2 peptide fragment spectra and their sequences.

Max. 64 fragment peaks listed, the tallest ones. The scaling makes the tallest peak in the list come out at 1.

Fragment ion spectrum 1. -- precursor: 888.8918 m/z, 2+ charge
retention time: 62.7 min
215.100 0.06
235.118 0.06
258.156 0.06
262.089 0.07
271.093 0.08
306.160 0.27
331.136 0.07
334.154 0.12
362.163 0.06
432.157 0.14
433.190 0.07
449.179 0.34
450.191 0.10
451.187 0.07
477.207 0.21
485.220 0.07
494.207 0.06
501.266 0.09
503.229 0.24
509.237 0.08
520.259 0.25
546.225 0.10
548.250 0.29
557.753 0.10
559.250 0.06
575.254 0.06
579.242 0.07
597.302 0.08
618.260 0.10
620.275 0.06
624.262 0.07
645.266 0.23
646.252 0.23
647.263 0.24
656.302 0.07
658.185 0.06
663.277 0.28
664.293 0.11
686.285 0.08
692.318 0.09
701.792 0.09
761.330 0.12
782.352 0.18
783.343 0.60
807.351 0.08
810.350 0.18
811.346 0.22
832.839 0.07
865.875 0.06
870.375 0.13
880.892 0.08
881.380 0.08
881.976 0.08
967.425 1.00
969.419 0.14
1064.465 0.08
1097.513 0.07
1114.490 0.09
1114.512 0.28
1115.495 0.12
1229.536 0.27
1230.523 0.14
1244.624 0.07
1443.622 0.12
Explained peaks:
m/z 967.425: y10
m/z 783.343: y8
m/z 449.179: b3
m/z 548.250: b4
m/z 663.277: b5
m/z 1229.536: y12
m/z 306.160: a2
m/z 520.259: a4
m/z 645.266: b5-H2O
m/z 810.350: b6
m/z 782.352: a6
m/z 870.375: y9
m/z 334.154: b2
m/z 1443.622: y14
m/z 557.753: y11 2+
m/z 1114.490: y11
m/z 686.285: y7
m/z 235.118: PH internal
Hits: {"WFDVDFPSPGPHGGDF": "high, 99%"}
PTMs: none
Theoretical neutral mass: 1775.7580 Da
Precursor mass error: +6.2 ppm

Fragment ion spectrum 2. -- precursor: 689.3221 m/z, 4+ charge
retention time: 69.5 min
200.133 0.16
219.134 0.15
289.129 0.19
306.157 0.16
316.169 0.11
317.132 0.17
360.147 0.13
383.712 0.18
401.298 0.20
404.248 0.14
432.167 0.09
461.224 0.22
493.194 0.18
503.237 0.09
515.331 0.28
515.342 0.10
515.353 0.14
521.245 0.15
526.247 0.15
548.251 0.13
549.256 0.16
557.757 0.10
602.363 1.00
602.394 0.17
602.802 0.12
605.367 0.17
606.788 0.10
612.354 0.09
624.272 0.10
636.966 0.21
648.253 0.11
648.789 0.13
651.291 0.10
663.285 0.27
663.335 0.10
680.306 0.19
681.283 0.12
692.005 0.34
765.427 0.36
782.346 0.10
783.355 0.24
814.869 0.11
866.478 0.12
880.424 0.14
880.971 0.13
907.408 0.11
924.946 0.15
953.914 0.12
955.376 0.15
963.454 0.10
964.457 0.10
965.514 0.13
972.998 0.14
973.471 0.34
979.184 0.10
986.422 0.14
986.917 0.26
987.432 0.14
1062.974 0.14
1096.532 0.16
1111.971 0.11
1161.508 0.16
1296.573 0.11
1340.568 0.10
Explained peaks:
m/z 602.363: y5
m/z 765.427: y6
m/z 515.331: y4
m/z 663.285: b5
m/z 493.194: DFET internal
m/z 549.256: b4 isotope
m/z 306.157: a2
m/z 880.424: y16 2+
m/z 548.251: b4
m/z 866.478: y7
m/z 907.408: b7
m/z 963.454: y18-H2O 2+
m/z 503.237: PGPHGG internal
Hits: {"WFDVDFPSPGPHGGDFETYSNILR via the M+1 peak": "fairly high, 90%"}
PTMs: none
Theoretical neutral mass: 2752.2558 Da

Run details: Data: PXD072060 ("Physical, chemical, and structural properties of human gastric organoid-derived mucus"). The study's record names Homo sapiens and Sus scrofa domesticus. Proteins were proteolysed with trypsin. Measurements were performed with Bruker Daltonics timsTOF series as the instrument.